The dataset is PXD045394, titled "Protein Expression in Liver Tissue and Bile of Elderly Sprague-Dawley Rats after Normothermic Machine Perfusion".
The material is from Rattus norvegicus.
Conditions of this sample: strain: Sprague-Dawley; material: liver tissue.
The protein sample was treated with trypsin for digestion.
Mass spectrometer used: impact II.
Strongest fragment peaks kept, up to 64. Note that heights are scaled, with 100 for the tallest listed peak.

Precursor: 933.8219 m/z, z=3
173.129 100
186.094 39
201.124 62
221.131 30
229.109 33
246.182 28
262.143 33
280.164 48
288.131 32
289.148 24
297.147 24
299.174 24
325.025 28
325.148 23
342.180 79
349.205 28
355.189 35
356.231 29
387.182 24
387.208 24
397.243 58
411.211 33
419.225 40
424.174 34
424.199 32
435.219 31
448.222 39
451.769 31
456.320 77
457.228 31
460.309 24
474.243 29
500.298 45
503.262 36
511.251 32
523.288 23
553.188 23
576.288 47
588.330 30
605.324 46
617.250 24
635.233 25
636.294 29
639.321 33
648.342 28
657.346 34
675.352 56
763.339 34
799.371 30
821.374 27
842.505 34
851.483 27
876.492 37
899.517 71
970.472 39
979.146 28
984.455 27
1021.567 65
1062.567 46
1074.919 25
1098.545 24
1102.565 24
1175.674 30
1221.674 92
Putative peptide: MPLSVFPYYPSLGTALYGEEKPLVK, 0.90
Calculated mass: 2798.4605 Da | Error: -5.9 ppm | Explained intensity: 27% | Observed mass: 2798.444 Da
Fragment assignments: 246.18 is y2; 342.18 is b3; 397.24 is internal PLSV; 411.21 is b4-H2O; 456.32 is y4; 523.29 is y9-NH3²⁺; 588.33 is y10²⁺; 657.35 is b6-H2O; 675.35 is b6; 842.51 is y7; 851.48 is y16²⁺; 899.52 is y8; 1062.57 is y9; 1098.55 is b9; 1175.67 is y10